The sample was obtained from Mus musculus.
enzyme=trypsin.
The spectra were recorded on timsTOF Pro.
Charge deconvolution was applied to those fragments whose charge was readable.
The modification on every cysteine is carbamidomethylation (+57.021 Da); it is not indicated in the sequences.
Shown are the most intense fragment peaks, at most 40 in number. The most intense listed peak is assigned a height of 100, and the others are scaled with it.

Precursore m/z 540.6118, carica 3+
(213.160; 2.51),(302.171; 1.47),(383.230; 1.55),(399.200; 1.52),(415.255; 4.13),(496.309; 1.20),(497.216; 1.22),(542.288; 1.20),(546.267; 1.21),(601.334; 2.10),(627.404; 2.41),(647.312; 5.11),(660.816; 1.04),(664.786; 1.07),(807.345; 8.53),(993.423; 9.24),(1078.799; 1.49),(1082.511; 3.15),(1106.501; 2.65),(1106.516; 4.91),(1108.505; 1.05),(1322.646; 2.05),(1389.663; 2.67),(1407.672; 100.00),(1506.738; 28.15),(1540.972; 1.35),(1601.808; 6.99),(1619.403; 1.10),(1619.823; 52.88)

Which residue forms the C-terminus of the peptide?
K, that is, lysine.

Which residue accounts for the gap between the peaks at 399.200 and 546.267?
The peaks are 147.067 apart, matching phenylalanine (F) with residue mass 147.068.

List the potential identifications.
IVSK[hydroxyisobutyryl]LWCTFHDK
Assignment confidence: 90%

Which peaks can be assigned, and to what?
213.160 is b2; 302.171 is int SK[hydroxyisobutyryl]; 399.200 is y3; 415.255 is int SK[hydroxyisobutyryl]L; 496.309 is b4-H2O; 497.216 is y7^2+; 546.267 is y4; 601.334 is int SK[hydroxyisobutyryl]LW; 627.404 is b5; 647.312 is y5; 807.345 is y6; 993.423 is y7; 1106.516 is y8; 1389.663 is y10-H2O; 1407.672 is y10; 1506.738 is y11; 1619.823 is prec

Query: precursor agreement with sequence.
From the calculated m/z, 540.6132, an error of -2.6 ppm follows.

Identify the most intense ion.
The ion y10 gives the peak at m/z 1407.672; it corresponds to the last 10 residues (SKLWCTFHDK), charge 1+.

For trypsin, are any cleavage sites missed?
Count: 0.